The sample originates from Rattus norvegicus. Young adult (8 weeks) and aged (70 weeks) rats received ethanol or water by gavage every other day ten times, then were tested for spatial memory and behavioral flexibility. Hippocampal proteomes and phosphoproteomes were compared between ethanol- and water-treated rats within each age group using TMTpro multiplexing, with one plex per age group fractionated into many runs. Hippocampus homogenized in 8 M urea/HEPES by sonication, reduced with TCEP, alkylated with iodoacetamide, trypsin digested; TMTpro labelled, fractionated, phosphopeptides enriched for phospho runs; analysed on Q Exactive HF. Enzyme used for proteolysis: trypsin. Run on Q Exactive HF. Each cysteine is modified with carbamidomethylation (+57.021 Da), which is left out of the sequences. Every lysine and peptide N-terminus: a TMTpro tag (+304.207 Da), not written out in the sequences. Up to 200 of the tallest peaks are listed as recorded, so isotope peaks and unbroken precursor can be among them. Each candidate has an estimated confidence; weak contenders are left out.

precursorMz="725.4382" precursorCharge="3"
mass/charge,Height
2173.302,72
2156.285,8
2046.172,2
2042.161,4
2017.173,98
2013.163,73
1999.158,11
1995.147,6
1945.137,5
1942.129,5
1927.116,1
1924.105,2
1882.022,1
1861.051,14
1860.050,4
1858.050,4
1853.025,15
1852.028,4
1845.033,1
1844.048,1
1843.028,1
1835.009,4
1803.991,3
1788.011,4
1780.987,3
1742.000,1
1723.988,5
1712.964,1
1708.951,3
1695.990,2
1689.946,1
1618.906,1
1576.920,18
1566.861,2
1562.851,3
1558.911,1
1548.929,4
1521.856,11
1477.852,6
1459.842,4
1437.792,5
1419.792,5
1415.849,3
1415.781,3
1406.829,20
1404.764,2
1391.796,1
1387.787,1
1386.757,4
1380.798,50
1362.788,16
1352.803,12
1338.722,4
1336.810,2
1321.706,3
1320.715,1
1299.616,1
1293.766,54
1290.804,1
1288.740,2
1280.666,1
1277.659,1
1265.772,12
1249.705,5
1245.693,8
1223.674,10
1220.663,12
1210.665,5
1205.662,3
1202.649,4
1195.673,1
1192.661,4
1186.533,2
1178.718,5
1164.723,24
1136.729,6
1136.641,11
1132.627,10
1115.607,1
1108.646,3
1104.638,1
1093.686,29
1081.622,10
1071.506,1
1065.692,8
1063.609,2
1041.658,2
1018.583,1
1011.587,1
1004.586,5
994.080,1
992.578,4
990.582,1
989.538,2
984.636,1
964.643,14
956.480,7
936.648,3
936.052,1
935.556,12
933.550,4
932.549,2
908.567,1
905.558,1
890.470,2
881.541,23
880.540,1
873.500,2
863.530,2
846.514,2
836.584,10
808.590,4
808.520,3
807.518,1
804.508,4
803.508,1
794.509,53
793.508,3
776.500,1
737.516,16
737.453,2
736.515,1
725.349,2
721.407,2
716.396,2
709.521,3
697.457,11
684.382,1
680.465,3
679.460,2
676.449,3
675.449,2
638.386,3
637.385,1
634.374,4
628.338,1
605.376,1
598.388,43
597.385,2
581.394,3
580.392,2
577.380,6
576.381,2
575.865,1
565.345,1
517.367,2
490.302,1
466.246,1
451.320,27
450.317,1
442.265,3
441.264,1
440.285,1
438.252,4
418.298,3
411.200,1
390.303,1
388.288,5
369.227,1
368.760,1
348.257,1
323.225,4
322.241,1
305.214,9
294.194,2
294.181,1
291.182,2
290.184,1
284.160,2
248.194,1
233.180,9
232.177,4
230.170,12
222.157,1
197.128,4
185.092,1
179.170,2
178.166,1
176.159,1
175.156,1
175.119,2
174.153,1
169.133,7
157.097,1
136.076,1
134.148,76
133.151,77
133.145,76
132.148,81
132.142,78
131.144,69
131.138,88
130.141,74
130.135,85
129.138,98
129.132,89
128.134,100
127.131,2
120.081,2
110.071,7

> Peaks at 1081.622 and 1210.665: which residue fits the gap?
The residue matching the gap of 129.043 is glutamate (E), residue mass 129.043.

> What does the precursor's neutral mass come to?
From (m/z − 1.00728) × 3 we get 2173.293 Da.

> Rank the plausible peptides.
* KVQEAESPVFK | high, 99%

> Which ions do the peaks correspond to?
120.081 imm F, 127.131 tag reporter, 128.134 tag reporter, 129.132 tag reporter, 129.138 tag reporter, 130.135 tag reporter, 130.141 tag reporter, 131.138 tag reporter, 131.144 tag reporter, 132.142 tag reporter, 132.148 tag reporter, 133.145 tag reporter, 133.151 tag reporter, 134.148 tag reporter, 157.097 internal SP-28, 169.133 internal PV-28, 185.092 internal SP, 197.128 internal PV, 284.160 internal SPV, 291.182 y2-17(2+), 305.214 tag ion, 451.320 y1, 598.388 y2, 638.386 b6-18(2+), 697.457 y3, 709.521 a1, 737.516 b1, 776.500 y4-18, 794.509 y4, 808.590 a2, 836.584 b2, 863.530 y5-18, 881.541 y5, 936.648 a3, 964.643 b3, 992.578 y6-18, 1063.609 y7-18, 1065.692 a4, 1081.622 y7, 1093.686 b4, 1136.729 a5, 1164.723 b5, 1192.661 y8-18, 1210.665 y8, 1265.772 a6, 1293.766 b6, 1320.715 y9-18, 1321.706 y9-17, 1338.722 y9, 1352.803 a7, 1362.788 b7-18, 1380.798 b7, 1419.792 y10-18, 1437.792 y10, 1459.842 b8-18, 1477.852 b8, 1548.929 a9, 1558.911 b9-18, 1576.920 b9, 1695.990 a10, 1723.988 b10

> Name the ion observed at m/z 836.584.
The m/z 836.584 peak is b2, meaning the first 2 residues (KV), charge 1+.

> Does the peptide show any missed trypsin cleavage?
1 (after K1).

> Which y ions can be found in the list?
y1, y2, y3, y4, y5, y7, y8, y9 and y10.